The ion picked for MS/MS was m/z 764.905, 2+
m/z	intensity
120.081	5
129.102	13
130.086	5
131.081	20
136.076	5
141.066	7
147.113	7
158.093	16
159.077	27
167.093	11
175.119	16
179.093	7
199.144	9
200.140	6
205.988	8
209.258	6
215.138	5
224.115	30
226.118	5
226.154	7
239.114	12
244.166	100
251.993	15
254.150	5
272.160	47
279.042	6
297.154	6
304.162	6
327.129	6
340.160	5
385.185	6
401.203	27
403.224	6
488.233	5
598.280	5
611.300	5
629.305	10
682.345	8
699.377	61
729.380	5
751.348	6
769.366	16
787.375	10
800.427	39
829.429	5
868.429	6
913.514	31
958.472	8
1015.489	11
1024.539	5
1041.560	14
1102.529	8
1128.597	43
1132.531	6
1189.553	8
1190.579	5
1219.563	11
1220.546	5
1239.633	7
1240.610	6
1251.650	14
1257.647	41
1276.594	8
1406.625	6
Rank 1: (cam)-TLESQLTPQAVER - likely, 70% or other - unlikely, 30%
Labelled peaks: 131.081 (a1) | 158.093 (y1-NH3) | 159.077 (b1) | 175.119 (y1) | 215.138 (LT internal) | 226.118 (PQ internal) | 244.166 (a2) | 254.150 (b2-H2O) | 272.160 (b2) | 297.154 (PQA internal) | 304.162 (y2) | 401.203 (b3) | 403.224 (y3) | 488.233 (b4) | 598.280 (b5-H2O) | 682.345 (y6-NH3) | 699.377 (y6) | 729.380 (b6) | 800.427 (y7) | 913.514 (y8) | 1024.539 (y9-NH3) | 1041.560 (y9) | 1128.597 (y10) | 1239.633 (y11-H2O) | 1240.610 (y11-NH3) | 1257.647 (y11)

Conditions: Peptides were produced with trypsin as the protease. The instrument in this experiment was Q Exactive HF; ions were fragmented by HCD.